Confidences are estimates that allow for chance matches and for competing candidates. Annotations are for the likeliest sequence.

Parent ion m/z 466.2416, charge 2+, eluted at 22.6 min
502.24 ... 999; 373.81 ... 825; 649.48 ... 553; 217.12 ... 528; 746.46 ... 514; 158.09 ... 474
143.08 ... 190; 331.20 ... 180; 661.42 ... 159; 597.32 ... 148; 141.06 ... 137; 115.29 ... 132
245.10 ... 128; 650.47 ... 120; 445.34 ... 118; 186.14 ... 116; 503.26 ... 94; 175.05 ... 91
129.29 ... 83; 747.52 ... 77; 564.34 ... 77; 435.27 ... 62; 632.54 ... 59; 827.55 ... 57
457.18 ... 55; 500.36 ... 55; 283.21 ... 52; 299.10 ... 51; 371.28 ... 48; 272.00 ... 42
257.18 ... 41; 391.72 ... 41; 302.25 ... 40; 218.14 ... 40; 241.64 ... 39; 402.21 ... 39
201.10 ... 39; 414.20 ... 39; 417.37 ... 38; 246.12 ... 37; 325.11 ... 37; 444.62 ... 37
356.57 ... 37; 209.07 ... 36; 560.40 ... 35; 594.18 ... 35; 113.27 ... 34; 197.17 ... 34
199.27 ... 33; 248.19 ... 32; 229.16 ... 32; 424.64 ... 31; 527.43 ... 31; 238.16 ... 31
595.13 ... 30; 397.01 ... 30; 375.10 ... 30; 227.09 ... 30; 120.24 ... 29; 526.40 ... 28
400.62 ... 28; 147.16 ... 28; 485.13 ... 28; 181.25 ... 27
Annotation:
ion	m/z
y(1) +R	175.05
y(5)	445.34
y(6) +G	502.24
y(7) +F	649.48
y(8) +P	746.46
y(8)²⁺	373.81
b(2) +NA	186.14
b(3) +P	283.21
y(2)-NH3	229.16
y(4)-NH3	371.28
b(6)-H2O	526.40
b(7)-H2O	597.32
a(2)	158.09
a(4)	402.21
imm F	120.24
y(6) 13C	503.26
y(7) 13C	650.47
y(8) 13C	747.52
Call: NAPFGGAAAR (confidence 99%)
Molecular formula: C40H62N14O12; Calculated mass: 930.4672 Da; Precursor mass error: +1.6 ppm; Share of listed intensity explained: 59%; Backbone bonds with an ion: 5 of 9; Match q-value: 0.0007; Precursor neutral mass: 930.469 Da; Order not fixed by the main ion series: N1-A2, G6-A9

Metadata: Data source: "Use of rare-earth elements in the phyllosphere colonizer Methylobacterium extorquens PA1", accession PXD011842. Organism of origin: Methylorubrum extorquens PA1. Experimental condition: strain: PA1; material: bacterial cells. Proteins were subjected to digestion with trypsin. Spectra from Orbitrap Fusion, fragmentation method HCD. MS2 resolution: low (0.5 m/z tolerance).